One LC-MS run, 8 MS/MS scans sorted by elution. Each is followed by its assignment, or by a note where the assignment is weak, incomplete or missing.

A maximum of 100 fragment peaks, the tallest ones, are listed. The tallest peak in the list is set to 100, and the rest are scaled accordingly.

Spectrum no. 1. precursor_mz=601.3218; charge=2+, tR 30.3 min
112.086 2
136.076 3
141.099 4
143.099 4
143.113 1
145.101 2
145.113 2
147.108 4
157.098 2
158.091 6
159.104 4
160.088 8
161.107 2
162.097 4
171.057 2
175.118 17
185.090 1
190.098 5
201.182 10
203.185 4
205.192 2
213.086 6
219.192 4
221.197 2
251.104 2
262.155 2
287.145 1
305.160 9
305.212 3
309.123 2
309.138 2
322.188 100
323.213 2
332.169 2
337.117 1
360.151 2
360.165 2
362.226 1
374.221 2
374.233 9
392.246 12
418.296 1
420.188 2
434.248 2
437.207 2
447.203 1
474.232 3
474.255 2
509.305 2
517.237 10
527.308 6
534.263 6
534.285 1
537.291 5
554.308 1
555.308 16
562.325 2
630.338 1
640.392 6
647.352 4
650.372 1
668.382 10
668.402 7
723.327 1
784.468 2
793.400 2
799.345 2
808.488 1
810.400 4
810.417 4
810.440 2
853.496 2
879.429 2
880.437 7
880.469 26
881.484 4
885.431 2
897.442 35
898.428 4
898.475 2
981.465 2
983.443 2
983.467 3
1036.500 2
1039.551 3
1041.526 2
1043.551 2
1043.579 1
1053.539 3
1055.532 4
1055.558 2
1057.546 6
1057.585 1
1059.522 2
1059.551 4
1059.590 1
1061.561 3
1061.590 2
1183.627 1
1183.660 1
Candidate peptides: {"[iTRAQ8plex]-SYLPDFR": "strong, 90%"}
Matched peaks:
322.188  y2
880.469  b5
175.118  y1
555.308  b2
392.246  b1
517.237  y4-NH3
305.160  y2-NH3
668.402  b3
213.086  int. PD
534.263  y4
527.308  a2
158.091  y1-NH3
640.392  a3
537.291  b2-H2O
810.417  y6
647.352  y5
305.212  intact tag
136.076  immonium Y
420.188  y3-NH3
793.400  y6-NH3
437.207  y3
112.086  immonium R-NH3
650.372  b3-H2O
185.090  int. PD-CO

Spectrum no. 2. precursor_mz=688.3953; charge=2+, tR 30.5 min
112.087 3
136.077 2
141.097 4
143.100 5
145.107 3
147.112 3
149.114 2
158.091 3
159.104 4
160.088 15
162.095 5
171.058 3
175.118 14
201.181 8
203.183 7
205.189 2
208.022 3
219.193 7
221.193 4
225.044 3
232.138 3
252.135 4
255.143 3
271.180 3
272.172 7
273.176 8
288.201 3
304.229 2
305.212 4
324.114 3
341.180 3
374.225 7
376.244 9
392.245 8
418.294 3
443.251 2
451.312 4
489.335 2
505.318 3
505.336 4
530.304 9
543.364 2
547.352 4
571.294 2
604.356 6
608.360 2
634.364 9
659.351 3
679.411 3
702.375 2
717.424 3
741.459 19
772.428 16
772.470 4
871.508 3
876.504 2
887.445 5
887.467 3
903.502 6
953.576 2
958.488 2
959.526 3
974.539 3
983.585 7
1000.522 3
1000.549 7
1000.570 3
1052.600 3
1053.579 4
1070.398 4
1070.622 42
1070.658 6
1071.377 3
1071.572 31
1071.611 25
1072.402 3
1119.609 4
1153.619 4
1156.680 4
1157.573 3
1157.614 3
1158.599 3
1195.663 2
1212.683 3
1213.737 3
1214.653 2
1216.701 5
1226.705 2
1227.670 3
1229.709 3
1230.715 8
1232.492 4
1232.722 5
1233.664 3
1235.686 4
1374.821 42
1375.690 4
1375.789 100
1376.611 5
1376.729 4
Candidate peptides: {"[iTRAQ8plex]-ALDLEGLQGR": "strong, 90%"}
Matched peaks:
772.428  y7
175.118  y1
530.304  y5
376.244  b1
1000.549  y9
604.356  b3
903.502  b6
305.212  intact tag
158.091  y1-NH3
232.138  y2
887.467  y8
659.351  y6
112.087  immonium R-NH3
489.335  b2

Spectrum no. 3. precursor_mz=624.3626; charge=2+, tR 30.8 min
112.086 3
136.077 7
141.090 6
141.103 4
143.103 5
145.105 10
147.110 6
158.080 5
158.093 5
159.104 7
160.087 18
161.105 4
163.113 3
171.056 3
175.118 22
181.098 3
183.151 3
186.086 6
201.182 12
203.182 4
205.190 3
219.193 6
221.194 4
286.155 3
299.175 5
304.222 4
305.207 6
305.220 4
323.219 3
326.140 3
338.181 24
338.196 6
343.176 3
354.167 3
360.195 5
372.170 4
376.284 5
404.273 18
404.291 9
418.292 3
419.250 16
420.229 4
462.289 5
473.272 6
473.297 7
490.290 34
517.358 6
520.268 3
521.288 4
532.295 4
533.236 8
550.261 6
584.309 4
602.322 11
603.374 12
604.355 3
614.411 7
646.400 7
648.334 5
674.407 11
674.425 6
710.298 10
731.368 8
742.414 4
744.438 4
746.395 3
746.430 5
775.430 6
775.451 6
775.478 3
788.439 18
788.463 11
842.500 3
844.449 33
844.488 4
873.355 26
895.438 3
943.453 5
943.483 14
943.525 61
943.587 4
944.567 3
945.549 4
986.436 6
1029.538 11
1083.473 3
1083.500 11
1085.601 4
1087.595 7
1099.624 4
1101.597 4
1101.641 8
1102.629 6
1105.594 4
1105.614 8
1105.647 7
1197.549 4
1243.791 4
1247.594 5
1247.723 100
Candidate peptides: {"[iTRAQ8plex]-VLEELGQR": "strong, 90%"}
Matched peaks:
1247.723  parent
844.449  y7
175.118  y1
404.273  b1
602.322  y5
731.368  y6
646.400  b3
775.451  b4
473.272  y4
517.358  b2
158.093  y1-NH3
360.195  y3
376.284  a1
584.309  y5-H2O
945.549  b6
343.176  y3-NH3
286.155  y2-NH3
112.086  immonium R-NH3

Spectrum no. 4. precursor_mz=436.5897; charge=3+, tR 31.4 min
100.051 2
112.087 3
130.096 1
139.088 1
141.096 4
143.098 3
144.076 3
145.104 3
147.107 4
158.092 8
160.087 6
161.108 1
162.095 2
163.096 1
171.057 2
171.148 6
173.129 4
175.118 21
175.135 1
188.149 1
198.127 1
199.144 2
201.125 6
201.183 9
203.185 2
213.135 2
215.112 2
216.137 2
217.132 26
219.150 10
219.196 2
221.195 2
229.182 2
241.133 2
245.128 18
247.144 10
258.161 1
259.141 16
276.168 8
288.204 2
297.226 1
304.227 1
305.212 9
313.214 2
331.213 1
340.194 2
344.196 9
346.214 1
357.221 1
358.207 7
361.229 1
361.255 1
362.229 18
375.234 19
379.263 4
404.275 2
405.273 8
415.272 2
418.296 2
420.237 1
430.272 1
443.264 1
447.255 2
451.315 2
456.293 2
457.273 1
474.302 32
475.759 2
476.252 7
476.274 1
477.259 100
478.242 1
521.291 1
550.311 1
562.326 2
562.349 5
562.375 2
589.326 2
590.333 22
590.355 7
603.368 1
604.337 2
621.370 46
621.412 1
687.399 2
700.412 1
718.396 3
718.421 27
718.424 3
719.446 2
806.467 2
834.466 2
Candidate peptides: {"[iTRAQ8plex]-GDLPFVVTR": "very strong, 99%"}
Matched peaks:
477.259  b2
621.370  y5
474.302  y4
217.132  int. PF-CO
175.118  y1
375.234  y3
245.128  int. PF
362.229  b1
259.141  y2-NH3
247.144  int. FV
219.150  int. FV-CO
305.212  intact tag
344.196  int. PFV
158.092  y1-NH3
276.168  y2
358.207  y3-NH3
171.148  int. VV-CO
201.125  int. VT
562.349  a3
173.129  int. VT-CO
112.087  immonium R-NH3
718.424  y6
604.337  y5-NH3
199.144  int. VV
687.399  b4
456.293  y4-H2O
806.467  a5
834.466  b5
443.264  int. PFVV
700.412  y6-H2O
603.368  y5-H2O
357.221  y3-H2O
457.273  y4-NH3
346.214  int. FVV

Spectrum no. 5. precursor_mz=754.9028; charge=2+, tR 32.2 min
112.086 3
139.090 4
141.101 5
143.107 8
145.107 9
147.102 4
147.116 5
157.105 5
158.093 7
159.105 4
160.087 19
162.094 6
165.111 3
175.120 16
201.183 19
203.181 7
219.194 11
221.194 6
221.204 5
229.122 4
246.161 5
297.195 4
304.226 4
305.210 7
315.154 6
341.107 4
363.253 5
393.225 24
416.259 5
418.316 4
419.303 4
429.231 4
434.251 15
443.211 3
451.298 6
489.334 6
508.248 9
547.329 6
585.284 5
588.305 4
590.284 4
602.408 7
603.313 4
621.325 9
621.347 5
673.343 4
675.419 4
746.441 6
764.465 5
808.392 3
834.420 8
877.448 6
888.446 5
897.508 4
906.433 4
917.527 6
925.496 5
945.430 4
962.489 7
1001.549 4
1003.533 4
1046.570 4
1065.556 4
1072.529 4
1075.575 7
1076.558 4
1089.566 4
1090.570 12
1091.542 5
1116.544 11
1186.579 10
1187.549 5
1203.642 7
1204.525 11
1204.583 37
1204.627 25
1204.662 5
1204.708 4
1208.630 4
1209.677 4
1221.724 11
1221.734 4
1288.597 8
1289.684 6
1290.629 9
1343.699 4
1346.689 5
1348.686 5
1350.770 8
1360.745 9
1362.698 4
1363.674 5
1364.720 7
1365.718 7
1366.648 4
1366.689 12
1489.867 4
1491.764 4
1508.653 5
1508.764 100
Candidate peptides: {"[iTRAQ8plex]-ELQAMSEQLR": "very strong, 99%"}
Matched peaks:
1204.583  b8-NH3
175.120  y1
434.251  b1
834.420  y7
962.489  y8
1075.575  y9
158.093  y1-NH3
547.329  b2
746.441  b4
416.259  y3
945.430  y8-NH3
112.086  immonium R-NH3

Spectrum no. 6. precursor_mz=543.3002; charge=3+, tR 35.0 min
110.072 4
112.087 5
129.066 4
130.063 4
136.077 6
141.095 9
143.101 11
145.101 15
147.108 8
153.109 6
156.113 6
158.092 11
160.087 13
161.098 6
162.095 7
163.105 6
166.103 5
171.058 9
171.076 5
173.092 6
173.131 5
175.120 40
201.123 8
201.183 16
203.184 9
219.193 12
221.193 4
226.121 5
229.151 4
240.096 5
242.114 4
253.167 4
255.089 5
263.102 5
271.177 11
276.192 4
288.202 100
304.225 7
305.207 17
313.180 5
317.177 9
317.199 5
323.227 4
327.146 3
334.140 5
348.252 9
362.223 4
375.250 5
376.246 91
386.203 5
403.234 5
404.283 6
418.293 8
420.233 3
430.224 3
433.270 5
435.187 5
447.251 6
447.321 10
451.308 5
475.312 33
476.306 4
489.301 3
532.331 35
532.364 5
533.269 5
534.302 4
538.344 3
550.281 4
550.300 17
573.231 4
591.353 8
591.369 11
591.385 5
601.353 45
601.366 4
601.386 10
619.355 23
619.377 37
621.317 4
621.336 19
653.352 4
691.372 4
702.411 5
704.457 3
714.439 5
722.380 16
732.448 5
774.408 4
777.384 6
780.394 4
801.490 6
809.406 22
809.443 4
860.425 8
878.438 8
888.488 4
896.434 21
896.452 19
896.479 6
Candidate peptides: {"[iTRAQ8plex]-AVGSISSTAFDIR": "very strong, 99%"}
Matched peaks:
288.202  y2
376.246  b1
175.120  y1
619.377  b4
532.331  b3
475.312  b2
809.406  y7
621.336  y5
896.452  y8
550.300  y4
722.380  y6
271.177  y2-NH3
158.092  y1-NH3
447.321  a2
348.252  a1
201.123  int. SI
878.438  y8-H2O
173.092  int. TA
801.490  b6-H2O
533.269  y4-NH3
263.102  int. FD
334.140  int. AFD
403.234  y3
732.448  b5
714.439  b5-H2O
112.087  immonium R-NH3
435.187  int. TAFD
386.203  y3-NH3
601.366  b4-H2O
704.457  a5

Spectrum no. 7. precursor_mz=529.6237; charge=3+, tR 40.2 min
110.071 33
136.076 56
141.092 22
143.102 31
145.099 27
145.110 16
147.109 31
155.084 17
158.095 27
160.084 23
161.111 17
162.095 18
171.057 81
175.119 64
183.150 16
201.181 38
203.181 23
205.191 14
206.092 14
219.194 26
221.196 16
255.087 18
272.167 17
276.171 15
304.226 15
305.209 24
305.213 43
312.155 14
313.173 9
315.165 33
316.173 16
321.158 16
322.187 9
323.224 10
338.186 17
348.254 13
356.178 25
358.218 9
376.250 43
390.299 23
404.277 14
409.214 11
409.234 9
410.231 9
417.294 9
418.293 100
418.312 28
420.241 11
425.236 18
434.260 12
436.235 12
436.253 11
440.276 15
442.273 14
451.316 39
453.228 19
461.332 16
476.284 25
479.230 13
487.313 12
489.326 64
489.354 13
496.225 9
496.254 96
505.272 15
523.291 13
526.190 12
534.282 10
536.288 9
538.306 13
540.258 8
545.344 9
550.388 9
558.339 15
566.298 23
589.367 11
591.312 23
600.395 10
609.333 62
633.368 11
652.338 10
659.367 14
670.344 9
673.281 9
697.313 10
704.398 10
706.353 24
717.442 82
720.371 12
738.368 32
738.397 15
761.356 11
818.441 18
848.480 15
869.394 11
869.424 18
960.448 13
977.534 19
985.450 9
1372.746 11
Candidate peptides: {"[iTRAQ8plex]-MSFVNDLTVTR": "strong, 90%"}
Matched peaks:
175.119  y1
305.213  intact tag
158.095  y1-NH3
476.284  y4
818.441  y7
276.171  y2
505.272  b2-H2O
523.291  b2
589.367  y5
436.253  b1
652.338  b3-H2O
704.398  y6
670.344  b3
Probably co-isolated: [iTRAQ8plex]-LALDMEISAYR (3+, m/z 529.29): y2 338.186, y4 496.254, y5 609.333, b4 717.442, y7 869.424, b6 977.534

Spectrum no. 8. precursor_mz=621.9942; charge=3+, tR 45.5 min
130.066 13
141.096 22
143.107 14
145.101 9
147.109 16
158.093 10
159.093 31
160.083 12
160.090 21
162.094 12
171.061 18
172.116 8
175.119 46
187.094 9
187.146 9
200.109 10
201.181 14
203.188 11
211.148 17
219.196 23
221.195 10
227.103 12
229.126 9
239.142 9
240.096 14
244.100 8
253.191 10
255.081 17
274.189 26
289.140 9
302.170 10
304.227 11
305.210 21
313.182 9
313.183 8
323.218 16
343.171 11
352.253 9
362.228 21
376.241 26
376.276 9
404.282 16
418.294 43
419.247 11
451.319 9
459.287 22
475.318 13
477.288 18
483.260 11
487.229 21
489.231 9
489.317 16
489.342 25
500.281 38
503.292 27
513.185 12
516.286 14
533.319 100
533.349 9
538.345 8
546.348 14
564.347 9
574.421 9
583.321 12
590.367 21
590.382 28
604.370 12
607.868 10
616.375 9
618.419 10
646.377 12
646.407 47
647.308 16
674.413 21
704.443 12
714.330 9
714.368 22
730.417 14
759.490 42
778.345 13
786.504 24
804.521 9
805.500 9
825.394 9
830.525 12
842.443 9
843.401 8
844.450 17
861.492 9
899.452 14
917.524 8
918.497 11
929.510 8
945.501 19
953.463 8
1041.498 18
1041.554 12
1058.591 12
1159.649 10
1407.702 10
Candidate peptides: {"[iTRAQ8plex]-LDLIAQQMM[Oxidation]PEVR": "moderate, 70%", "[iTRAQ8plex]-LDLIAQQM[Oxidation]MPEVR": "very weak, 20%"}
Matched peaks (top candidate):
533.319  b2
646.407  b3
175.119  y1
418.294  b1
759.490  b4
500.281  y4
274.189  y2
305.210  intact tag
647.308  y5
778.345  y6
830.525  b5
583.321  y5-CH4SO
483.260  y4-NH3
158.093  y1-NH3
618.419  a3
313.183  int. IAQ

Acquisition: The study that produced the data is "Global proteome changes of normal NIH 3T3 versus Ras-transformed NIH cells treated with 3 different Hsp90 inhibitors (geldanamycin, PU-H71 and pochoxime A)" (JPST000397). The sample was sourced from Mus musculus. The digest was prepared with trypsin. What were the spectra measured on? TripleTOF 5600.